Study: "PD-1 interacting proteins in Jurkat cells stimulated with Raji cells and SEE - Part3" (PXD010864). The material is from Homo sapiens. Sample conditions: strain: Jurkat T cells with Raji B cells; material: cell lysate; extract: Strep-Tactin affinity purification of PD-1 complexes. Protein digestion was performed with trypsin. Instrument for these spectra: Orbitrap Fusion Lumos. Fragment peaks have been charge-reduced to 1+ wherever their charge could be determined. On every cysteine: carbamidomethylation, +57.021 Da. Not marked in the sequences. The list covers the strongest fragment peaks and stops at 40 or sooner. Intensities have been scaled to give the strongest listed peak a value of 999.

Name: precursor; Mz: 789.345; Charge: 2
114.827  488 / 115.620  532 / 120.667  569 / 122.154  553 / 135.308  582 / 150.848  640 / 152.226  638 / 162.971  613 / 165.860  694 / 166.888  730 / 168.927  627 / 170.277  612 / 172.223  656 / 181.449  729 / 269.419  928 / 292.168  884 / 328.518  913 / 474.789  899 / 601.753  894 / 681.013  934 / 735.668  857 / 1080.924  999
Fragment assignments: b2 (292.168)
Interpretation: YKQSDPENPDNDR - weak, 60%
Measured neutral mass: 1576.675 Da